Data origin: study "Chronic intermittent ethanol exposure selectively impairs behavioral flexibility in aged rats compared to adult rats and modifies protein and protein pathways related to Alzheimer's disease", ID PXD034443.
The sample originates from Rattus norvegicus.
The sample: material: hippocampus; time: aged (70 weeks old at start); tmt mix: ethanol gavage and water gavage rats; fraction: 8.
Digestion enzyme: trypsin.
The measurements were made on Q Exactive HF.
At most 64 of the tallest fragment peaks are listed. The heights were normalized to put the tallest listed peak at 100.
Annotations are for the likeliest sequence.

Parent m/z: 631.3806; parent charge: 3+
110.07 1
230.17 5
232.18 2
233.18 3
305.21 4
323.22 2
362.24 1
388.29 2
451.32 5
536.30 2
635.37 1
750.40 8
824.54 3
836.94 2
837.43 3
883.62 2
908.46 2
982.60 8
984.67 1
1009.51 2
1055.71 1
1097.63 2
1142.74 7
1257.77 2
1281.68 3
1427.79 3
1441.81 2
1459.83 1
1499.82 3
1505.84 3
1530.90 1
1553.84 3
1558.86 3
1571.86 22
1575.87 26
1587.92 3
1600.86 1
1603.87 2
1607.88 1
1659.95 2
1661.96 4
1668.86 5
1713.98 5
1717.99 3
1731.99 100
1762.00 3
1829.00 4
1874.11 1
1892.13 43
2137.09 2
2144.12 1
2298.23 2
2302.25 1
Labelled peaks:
| m/z | ion |
|---|---|
| 451.32 | y1 +K(+304.21) |
| 883.62 | y2 +K(+304.21) |
| 984.67 | y3 +T |
| 1055.71 | y4 +A |
| 1142.74 | y5 +S |
| 1257.77 | y6 +D |
| 1530.90 | y9 +SSV |
| 362.24 | b1 +(+304.21)-G |
| 536.30 | b3 +SS |
| 635.37 | b4 +V |
| 750.40 | b5 +D |
| 837.43 | b6 +S |
| 908.46 | b7 +A |
| 1009.51 | b8 +T |
| 1441.81 | b9 +K(+304.21) |
| 1892.13 | precursor |
| 305.21 | intact tag |
Possible sequences:
  (+304.21)-GSSVDSATK(+304.21)K(+304.21) - 90%
Modifications: a TMTpro tag on the N-terminus, a TMTpro tag on K9 and a TMTpro tag on K10 | Precursor mass error: +0.2 ppm | Backbone bonds with an ion: 8 of 9 | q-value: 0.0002 | Observed mass: 1891.120 Da | Residues whose order the peaks leave open: none